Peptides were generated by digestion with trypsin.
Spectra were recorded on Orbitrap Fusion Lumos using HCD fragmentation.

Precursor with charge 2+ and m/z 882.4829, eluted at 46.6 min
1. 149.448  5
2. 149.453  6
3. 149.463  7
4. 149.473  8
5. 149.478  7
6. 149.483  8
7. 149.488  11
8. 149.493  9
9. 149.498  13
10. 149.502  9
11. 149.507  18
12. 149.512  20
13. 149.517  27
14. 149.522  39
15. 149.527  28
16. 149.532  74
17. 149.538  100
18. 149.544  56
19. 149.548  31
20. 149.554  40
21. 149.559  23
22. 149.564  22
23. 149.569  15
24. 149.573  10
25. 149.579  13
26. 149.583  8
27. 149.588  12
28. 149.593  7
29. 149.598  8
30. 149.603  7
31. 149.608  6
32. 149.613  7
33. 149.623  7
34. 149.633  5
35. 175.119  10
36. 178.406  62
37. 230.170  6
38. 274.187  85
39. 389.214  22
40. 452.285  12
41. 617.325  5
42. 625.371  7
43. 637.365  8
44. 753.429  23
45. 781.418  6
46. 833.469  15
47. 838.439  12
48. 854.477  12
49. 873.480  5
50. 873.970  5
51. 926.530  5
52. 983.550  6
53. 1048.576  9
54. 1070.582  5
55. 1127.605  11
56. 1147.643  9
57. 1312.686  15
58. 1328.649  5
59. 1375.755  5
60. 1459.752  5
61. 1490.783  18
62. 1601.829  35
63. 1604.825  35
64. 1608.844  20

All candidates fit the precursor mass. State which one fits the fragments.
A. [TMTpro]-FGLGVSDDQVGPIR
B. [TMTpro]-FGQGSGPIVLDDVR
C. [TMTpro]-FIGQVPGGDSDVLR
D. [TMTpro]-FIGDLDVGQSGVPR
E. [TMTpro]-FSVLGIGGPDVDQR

Select B ([TMTpro]-FGQGSGPIVLDDVR). For the b and y ions, the match counts are 3 for A, 17 for B, 3 for C, 3 for D and 3 for E.

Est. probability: 0.99
Fragment annotation:
- 175.119: y1
- 274.187: y2
- 389.214: y3
- 452.285: b1
- 617.325: y5
- 637.365: b3
- 781.418: b5
- 838.439: b6
- 873.480: prec-H2O++
- 873.970: prec-NH3++
- 926.530: y8
- 983.550: y9
- 1048.576: b8
- 1070.582: y10
- 1127.605: y11
- 1147.643: b9
- 1312.686: y13
- 1375.755: b11
- 1490.783: b12